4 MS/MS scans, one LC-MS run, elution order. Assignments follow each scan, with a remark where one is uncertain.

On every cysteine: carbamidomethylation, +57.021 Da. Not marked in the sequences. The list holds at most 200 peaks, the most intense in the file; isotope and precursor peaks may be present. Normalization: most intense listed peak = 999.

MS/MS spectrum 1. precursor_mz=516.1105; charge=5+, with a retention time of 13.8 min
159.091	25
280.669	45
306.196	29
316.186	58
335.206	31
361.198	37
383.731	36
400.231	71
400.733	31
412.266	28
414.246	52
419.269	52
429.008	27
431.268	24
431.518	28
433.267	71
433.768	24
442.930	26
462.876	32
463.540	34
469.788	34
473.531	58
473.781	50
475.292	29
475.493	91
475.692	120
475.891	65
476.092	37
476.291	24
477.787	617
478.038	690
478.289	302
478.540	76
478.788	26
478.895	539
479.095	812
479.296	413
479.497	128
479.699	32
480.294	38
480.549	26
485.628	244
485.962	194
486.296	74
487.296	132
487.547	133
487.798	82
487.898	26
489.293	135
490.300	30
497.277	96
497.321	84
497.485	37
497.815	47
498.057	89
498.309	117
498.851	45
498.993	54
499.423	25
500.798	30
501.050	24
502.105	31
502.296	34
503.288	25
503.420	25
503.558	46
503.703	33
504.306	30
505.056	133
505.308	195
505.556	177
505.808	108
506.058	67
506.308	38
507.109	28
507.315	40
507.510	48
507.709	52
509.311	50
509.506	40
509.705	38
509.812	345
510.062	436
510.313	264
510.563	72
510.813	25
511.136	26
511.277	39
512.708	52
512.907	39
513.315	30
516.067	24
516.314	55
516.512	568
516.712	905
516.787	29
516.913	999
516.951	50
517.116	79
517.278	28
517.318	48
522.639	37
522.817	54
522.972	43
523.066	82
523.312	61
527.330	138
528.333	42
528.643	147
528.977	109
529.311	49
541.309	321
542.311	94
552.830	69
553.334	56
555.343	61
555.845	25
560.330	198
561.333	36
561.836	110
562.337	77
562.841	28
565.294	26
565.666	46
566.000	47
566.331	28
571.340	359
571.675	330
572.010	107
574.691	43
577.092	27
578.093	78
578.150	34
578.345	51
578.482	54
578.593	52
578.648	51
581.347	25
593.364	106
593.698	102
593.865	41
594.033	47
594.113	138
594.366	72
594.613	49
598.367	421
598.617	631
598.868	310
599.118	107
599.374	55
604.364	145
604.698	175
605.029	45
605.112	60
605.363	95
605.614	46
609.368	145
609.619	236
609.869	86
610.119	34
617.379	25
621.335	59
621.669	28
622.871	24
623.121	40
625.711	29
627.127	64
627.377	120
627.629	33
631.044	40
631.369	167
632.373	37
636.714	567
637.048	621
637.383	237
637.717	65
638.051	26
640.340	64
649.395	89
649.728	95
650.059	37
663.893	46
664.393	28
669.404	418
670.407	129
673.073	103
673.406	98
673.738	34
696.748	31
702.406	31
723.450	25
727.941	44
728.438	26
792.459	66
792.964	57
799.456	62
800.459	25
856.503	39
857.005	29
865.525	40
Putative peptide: AAIREKPVKEKAARTKPAAAKRW (prob. 0.99)
Theoretical neutral mass: 2575.5187 Da
Intensity explained: 34%
Bond coverage: 14 of 22
Taxon: Chlamydomonas reinhardtii
Observed mass: 2575.516 Da
Specificity: one end was not made by the enzyme
Fragment assignments:
m/z 361.198: y2
m/z 489.293: y3
m/z 560.330: y4
m/z 280.669: y4²⁺
m/z 631.369: y5
m/z 316.186: y5²⁺
m/z 702.406: y6
m/z 799.456: y7
m/z 400.231: y7²⁺
m/z 663.893: y12²⁺
m/z 442.930: y12³⁺
m/z 727.941: y13²⁺
m/z 485.628: y13³⁺
m/z 792.459: y14²⁺
m/z 528.643: y14³⁺
m/z 856.503: y15²⁺
m/z 571.340: y15³⁺
m/z 604.364: y16³⁺
m/z 636.714: y17³⁺
m/z 412.266: b4
m/z 541.309: b5
m/z 669.404: b6
m/z 335.206: b6²⁺
m/z 383.731: b7²⁺
m/z 865.525: b8
m/z 433.267: b8²⁺
m/z 561.836: b10²⁺
m/z 593.364: b16³⁺
m/z 625.711: b17³⁺
m/z 649.395: b18³⁺
m/z 673.073: b19³⁺
m/z 696.748: b20³⁺
m/z 552.830: b10-H2O²⁺
m/z 513.315: a5
m/z 512.708: prec-NH3⁵⁺
m/z 414.246: int REK
m/z 527.330: int IREK
m/z 159.091: imm W
m/z 400.733: y7²⁺ 13C
m/z 433.768: b8²⁺ 13C
m/z 485.962: y13³⁺ 13C
m/z 486.296: y13³⁺ 13C2
m/z 490.300: y3 13C
m/z 512.907: prec-NH3⁵⁺ 13C
m/z 528.333: int IREK 13C
m/z 528.977: y14³⁺ 13C
m/z 529.311: y14³⁺ 13C2
m/z 542.311: b5 13C
m/z 553.334: b10-H2O²⁺ 13C
m/z 561.333: y4 13C
m/z 562.337: b10²⁺ 13C
m/z 562.841: b10²⁺ 13C2
m/z 571.675: y15³⁺ 13C
m/z 572.010: y15³⁺ 13C2
m/z 593.698: b16³⁺ 13C
m/z 594.033: b16³⁺ 13C2
m/z 594.366: b16³⁺ 13C3
m/z 604.698: y16³⁺ 13C
m/z 605.029: y16³⁺ 13C2
m/z 605.363: y16³⁺ 13C3
m/z 632.373: y5 13C
m/z 637.048: y17³⁺ 13C
m/z 637.383: y17³⁺ 13C2
m/z 637.717: y17³⁺ 13C3
m/z 649.728: b18³⁺ 13C
m/z 650.059: b18³⁺ 13C2
m/z 664.393: y12²⁺ 13C
m/z 670.407: b6 13C
m/z 673.406: b19³⁺ 13C
m/z 673.738: b19³⁺ 13C2
m/z 728.438: y13²⁺ 13C
m/z 792.964: y14²⁺ 13C
m/z 800.459: y7 13C
m/z 857.005: y15²⁺ 13C

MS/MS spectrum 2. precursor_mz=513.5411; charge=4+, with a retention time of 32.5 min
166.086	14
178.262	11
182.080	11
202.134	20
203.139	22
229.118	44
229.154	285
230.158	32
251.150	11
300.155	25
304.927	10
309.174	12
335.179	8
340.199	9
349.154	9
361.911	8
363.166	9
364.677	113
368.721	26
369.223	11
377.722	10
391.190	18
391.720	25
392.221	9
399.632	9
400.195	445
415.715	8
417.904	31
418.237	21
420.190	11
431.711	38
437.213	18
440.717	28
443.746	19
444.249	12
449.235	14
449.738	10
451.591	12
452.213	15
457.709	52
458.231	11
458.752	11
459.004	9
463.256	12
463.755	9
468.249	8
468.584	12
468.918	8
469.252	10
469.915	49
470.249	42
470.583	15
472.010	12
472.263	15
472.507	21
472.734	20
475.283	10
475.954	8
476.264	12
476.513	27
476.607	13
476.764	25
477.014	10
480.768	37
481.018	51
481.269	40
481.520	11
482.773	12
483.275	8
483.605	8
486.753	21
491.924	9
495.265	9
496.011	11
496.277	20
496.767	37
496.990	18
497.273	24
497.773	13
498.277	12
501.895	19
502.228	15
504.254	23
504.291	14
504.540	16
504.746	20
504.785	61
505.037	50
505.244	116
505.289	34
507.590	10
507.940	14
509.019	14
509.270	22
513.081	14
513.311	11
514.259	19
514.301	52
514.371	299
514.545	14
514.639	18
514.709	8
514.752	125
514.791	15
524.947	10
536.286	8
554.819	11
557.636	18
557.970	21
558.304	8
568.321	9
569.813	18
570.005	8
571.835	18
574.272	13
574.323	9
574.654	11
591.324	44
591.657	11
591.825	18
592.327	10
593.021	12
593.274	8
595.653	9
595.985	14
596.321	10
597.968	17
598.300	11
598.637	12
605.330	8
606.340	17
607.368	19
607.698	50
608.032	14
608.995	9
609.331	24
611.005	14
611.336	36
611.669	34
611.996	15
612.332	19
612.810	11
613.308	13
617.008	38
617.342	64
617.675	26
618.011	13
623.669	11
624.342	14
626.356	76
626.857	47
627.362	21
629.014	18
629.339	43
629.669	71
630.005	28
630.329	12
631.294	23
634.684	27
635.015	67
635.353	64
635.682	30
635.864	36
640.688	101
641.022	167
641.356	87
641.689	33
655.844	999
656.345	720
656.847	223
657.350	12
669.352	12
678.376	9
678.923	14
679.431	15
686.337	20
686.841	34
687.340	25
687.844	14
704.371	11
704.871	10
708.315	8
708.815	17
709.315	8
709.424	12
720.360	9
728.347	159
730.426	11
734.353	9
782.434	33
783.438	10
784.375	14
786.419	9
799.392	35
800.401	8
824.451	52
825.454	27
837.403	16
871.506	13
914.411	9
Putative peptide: unassigned
Observed mass: 2050.135 Da

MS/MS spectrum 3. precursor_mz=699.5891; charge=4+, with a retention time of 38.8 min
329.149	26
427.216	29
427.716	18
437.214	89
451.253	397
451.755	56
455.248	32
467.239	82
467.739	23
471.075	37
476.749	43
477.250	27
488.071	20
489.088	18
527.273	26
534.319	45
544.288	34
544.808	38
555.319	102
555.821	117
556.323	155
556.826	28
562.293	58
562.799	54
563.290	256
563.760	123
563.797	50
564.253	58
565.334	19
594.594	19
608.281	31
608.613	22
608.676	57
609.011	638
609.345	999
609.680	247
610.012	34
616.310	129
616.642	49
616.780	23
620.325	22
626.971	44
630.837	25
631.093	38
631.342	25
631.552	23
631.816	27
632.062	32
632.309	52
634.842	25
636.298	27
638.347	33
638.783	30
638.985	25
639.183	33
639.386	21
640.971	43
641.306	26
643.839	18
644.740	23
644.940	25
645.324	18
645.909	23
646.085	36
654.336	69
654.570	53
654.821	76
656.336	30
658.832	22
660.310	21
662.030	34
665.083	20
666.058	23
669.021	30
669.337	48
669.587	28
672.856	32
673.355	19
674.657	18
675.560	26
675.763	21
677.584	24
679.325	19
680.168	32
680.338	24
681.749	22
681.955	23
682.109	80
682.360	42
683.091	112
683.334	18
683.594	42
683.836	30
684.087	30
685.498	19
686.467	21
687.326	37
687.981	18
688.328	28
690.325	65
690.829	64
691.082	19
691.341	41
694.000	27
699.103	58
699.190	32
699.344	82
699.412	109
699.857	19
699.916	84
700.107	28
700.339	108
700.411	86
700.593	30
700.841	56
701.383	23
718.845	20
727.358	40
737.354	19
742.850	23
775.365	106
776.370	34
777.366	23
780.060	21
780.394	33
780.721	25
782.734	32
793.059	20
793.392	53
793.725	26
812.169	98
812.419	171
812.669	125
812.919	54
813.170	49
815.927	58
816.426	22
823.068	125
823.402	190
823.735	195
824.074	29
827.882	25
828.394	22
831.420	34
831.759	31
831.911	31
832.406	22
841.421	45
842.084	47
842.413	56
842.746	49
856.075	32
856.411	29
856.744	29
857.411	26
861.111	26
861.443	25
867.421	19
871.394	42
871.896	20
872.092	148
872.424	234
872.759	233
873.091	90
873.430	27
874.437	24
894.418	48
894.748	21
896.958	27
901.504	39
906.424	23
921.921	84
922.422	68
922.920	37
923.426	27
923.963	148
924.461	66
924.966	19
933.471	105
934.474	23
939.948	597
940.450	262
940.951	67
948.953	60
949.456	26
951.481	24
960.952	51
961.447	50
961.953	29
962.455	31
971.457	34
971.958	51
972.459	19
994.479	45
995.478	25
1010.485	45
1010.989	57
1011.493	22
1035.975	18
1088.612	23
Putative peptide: LDKVHMEVTSAM(ox)PHEAQVPECEKL selected as M+1 (prob. 0.65)
Observed mass: 2794.327 Da (M+1 peak)
Fragment assignments:
m/z 775.365: y6
m/z 718.845: y12²⁺
m/z 827.882: y14²⁺
m/z 871.394: y15²⁺
m/z 921.921: y16²⁺
m/z 971.457: y17²⁺
m/z 1035.975: y18²⁺
m/z 856.075: y22³⁺
m/z 894.418: y23³⁺
m/z 427.216: b7²⁺
m/z 476.749: b8²⁺
m/z 527.273: b9²⁺
m/z 960.952: b17²⁺
m/z 640.971: b17³⁺
m/z 1010.485: b18²⁺
m/z 683.334: prec-CH4SO⁴⁺
m/z 427.716: b7²⁺ 13C
m/z 477.250: b8²⁺ 13C
m/z 641.306: b17³⁺ 13C
m/z 776.370: y6 13C
m/z 856.411: y22³⁺ 13C
m/z 856.744: y22³⁺ 13C2
m/z 871.896: y15²⁺ 13C
m/z 894.748: y23³⁺ 13C
m/z 922.422: y16²⁺ 13C
m/z 922.920: y16²⁺ 13C2
m/z 923.426: y16²⁺ 13C3
m/z 961.447: b17²⁺ 13C
m/z 961.953: b17²⁺ 13C2
m/z 962.455: b17²⁺ 13C3
m/z 971.958: y17²⁺ 13C
m/z 972.459: y17²⁺ 13C2
m/z 1010.989: b18²⁺ 13C
m/z 1011.493: b18²⁺ 13C2

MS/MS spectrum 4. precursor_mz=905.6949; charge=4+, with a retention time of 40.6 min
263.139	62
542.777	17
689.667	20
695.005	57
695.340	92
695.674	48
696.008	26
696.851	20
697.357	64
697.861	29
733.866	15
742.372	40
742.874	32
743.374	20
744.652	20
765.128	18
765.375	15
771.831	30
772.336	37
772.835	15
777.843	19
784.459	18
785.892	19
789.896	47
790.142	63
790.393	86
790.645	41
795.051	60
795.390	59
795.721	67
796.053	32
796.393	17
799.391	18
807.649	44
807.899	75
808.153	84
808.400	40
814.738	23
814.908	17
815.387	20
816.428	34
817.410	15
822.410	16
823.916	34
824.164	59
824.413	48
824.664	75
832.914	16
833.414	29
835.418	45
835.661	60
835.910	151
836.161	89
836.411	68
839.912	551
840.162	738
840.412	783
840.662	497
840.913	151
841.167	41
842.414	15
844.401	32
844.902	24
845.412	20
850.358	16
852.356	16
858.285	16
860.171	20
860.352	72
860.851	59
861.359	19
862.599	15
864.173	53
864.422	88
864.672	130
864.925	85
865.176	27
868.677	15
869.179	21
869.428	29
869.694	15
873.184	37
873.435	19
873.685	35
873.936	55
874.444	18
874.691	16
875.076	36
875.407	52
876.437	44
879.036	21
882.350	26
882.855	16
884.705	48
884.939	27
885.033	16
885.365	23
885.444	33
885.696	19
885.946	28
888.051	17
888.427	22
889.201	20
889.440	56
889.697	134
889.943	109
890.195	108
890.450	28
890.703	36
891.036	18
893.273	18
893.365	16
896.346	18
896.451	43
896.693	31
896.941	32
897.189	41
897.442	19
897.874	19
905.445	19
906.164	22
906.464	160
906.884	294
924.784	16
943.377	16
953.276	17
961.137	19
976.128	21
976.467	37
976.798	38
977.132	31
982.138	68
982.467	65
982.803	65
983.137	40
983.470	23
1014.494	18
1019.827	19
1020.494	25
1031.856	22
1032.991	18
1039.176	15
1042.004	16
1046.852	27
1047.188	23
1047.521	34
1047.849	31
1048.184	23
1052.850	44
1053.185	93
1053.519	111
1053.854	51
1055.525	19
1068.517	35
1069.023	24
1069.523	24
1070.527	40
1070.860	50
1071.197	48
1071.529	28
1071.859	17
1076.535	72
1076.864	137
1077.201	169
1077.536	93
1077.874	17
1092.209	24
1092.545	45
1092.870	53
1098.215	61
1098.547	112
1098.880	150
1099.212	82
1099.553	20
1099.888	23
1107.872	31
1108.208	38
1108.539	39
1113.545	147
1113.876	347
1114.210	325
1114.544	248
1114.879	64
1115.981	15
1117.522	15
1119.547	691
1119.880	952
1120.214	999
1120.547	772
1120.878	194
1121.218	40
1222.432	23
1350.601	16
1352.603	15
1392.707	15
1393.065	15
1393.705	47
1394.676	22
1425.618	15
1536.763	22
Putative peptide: EERQKQREQRDAERQDETKAIM(ox)GDIVAEPF selected as M+1 (prob. 0.90)
Theoretical neutral mass: 3617.7492 Da
Intensity explained: 38%
Bond coverage: 13 of 29
Taxon: Chlamydomonas reinhardtii
Observed mass: 3618.750 Da (M+1 peak)
Fragment assignments:
m/z 263.139: y2
m/z 790.393: y7
m/z 1536.763: y14
m/z 1032.991: y18²⁺
m/z 1068.517: y19²⁺
m/z 873.184: y29⁴⁺
m/z 542.777: b8²⁺
m/z 742.372: b11²⁺
m/z 842.414: b13²⁺
m/z 1042.004: b16²⁺
m/z 695.005: b16³⁺
m/z 924.784: b22³⁺
m/z 982.138: b24³⁺
m/z 1019.827: b25³⁺
m/z 1052.850: b26³⁺
m/z 1076.535: b27³⁺
m/z 1119.547: b28³⁺
m/z 1117.522: y20-NH3²⁺
m/z 733.866: b11-NH3²⁺
m/z 833.414: b13-H2O²⁺
m/z 889.440: prec-CH4SO⁴⁺
m/z 905.445: prec⁴⁺
m/z 695.340: b16³⁺ 13C
m/z 695.674: b16³⁺ 13C2
m/z 696.008: b16³⁺ 13C3
m/z 742.874: b11²⁺ 13C
m/z 743.374: b11²⁺ 13C2
m/z 873.435: y29⁴⁺ 13C
m/z 873.685: y29⁴⁺ 13C2
m/z 873.936: y29⁴⁺ 13C3
m/z 889.697: prec-CH4SO⁴⁺ 13C
m/z 889.943: prec-CH4SO⁴⁺ 13C2
m/z 890.195: prec-CH4SO⁴⁺ 13C3
m/z 982.467: b24³⁺ 13C
m/z 982.803: b24³⁺ 13C2
m/z 983.137: b24³⁺ 13C3
m/z 1053.185: b26³⁺ 13C
m/z 1053.519: b26³⁺ 13C2
m/z 1053.854: b26³⁺ 13C3
m/z 1069.023: y19²⁺ 13C
m/z 1069.523: y19²⁺ 13C2
m/z 1076.864: b27³⁺ 13C
m/z 1077.201: b27³⁺ 13C2
m/z 1077.536: b27³⁺ 13C3
m/z 1119.880: b28³⁺ 13C
m/z 1120.214: b28³⁺ 13C2
m/z 1120.547: b28³⁺ 13C3

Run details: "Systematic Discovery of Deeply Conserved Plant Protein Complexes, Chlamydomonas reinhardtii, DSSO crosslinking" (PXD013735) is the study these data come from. The sample under study is from Chlamydomonas reinhardtii. Sample conditions: run type: fraction series; strain: UTEX 90; material: whole-cell native extract; treatment: DSSO crosslinking (0.5 mM, 1 hour); extract: size exclusion chromatography fraction of native extract; fraction: SEC fraction 15. The proteins had been digested by chymotrypsin. MS instrument: Orbitrap Fusion Lumos | fragmentation: CID.